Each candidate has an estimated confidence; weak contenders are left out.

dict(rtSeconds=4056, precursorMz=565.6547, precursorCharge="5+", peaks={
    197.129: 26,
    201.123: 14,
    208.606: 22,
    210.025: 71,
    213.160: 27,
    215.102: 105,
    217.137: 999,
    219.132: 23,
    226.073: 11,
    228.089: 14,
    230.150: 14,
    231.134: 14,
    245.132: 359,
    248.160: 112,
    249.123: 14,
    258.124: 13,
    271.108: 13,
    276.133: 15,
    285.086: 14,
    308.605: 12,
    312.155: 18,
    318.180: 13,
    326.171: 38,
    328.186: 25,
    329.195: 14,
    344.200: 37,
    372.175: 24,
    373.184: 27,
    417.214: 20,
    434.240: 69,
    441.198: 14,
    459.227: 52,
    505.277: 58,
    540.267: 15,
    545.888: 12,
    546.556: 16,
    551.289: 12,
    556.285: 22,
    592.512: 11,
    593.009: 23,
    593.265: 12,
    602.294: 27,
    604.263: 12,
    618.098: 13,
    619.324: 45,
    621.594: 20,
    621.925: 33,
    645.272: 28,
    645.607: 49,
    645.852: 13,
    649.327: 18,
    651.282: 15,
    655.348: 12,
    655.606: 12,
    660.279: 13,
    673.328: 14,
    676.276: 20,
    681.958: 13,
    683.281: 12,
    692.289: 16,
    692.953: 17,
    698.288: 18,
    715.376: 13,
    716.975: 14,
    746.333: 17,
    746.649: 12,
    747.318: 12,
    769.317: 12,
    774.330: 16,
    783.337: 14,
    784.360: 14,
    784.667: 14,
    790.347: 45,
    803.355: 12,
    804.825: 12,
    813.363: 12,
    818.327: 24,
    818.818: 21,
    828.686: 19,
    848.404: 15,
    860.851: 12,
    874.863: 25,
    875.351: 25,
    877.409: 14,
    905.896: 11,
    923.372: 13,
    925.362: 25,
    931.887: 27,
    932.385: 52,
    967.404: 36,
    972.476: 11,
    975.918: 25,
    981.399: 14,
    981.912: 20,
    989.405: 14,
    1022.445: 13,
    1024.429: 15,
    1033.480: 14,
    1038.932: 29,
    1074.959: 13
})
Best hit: MIVDPVEPHGEMKFQWDLNAWTK with an iron(III) ion in place of three protons (+52.911 Da) (unlocalised)
Posterior probability: 90%
Protein match: Transcription intermediary factor 1-beta (TRIM28, Q13263) | Protein positions: 378-400 | Taxon: Homo sapiens
Explained peaks: 217.137 (a2) | 245.132 (b2) | 248.160 (y2) | 215.102 (int. VD) | 434.240 (y3) | 505.277 (y4) | 459.227 (b4) | 619.324 (y5) | 344.200 (b3) | 602.294 (y5-NH3) | 213.160 (int. IV) | 197.129 (int. PV) | 328.186 (int. IVD) | 556.285 (b5) | 417.214 (y3-NH3) | 312.155 (int. VDP) | 698.288 (b17+++) | 276.133 (int. FQ) | 230.150 (y2-H2O) | 989.405 (b16++) | 231.134 (y2-NH3) | 715.376 (y6-NH3) | 258.124 (int. AW) | 655.348 (b6)

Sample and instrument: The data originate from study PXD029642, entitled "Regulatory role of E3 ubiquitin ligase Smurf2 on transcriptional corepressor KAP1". Organism of origin: Homo sapiens. The study asks how the E3 ubiquitin ligase SMURF2 binds, ubiquitinates and regulates the transcriptional corepressor KAP1. FLAG-KAP1 was co-expressed in HEK293T cells with wild-type SMURF2, catalytically inactive SMURF2 (CG) or an empty MYC vector. FLAG-KAP1 complexes were immunoprecipitated and analysed by mass spectrometry to define the KAP1 interactome and its ubiquitination. Cleavage enzyme: trypsin. Fragmentation by HCD; spectra measured on Q Exactive.